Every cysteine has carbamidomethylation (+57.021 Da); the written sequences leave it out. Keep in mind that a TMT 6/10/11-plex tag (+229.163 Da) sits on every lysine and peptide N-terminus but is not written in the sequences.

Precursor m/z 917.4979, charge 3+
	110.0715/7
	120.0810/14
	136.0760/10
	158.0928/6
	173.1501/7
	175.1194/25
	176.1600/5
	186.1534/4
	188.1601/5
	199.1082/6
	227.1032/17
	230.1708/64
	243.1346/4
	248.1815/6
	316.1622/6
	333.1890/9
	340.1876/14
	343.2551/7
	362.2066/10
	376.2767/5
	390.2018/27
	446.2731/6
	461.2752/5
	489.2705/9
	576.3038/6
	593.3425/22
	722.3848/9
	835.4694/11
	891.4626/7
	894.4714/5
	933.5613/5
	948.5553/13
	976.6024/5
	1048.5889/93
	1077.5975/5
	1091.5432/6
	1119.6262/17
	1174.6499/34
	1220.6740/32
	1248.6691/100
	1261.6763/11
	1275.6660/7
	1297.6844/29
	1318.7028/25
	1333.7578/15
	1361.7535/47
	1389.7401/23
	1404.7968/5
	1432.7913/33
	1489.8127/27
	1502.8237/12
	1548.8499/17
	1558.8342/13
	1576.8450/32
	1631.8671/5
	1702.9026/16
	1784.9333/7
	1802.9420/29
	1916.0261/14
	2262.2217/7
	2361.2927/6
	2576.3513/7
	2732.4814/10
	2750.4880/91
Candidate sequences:
* CVSKDAELAGSPELLEFLGTR: 99%
Mods: only the fixed ones
Molecular formula: C115[13C]8H202N28[15N]2O38S
Monoisotopic mass: 2749.4726 Da
Intensity explained: 88%
Bond coverage: 19 of 20
Species: Homo sapiens
Measured neutral mass: 2749.472 Da
Order taken from the database: G19-T20
Peak annotations:
- 120.08: imm(F)
- 158.09: y1-NH3
- 175.12: y1
- 199.11: internal PE-CO
- 227.10: internal PE
- 230.17: whole tag
- 243.13: internal EL
- 316.16: y3-NH3
- 333.19: y3
- 340.19: internal PEL
- 362.21: a1
- 390.20: b1
- 446.27: y4
- 461.28: a2
- 489.27: b2
- 576.30: b3
- 593.34: y5
- 722.38: y6
- 835.47: y7
- 933.56: b4
- 948.56: y8
- 1048.59: b5
- 1077.60: y9
- 1119.63: b6
- 1174.65: y10
- 1220.67: a7
- 1248.67: b7
- 1261.68: y11
- 1318.70: y12
- 1333.76: a8
- 1361.75: b8
- 1389.74: y13
- 1404.80: a9
- 1432.79: b9
- 1489.81: b10
- 1502.82: y14
- 1548.85: a11
- 1558.83: b11-H2O
- 1576.85: b11
- 1631.87: y15
- 1702.90: y16
- 1784.93: b13-H2O
- 1802.94: b13
- 1916.03: b14
- 2262.22: y19
- 2361.29: y20
- 2750.49: precursor

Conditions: Biological source: Homo sapiens. Recorded for this sample: strain: iPSC line with NKX2-1 GFP and SFTPC tdTomato reporters; material: iPSC-derived alveolar epithelial type 2 cells; genotype: doxycycline-inducible KRAS G12D in AAVS1; extract: whole proteome; tmt mix: doxycycline vs vehicle. Enzyme: trypsin. Instrument for these spectra: Q Exactive HF-X. Fragment peaks have been charge-reduced to 1+ wherever their charge could be determined.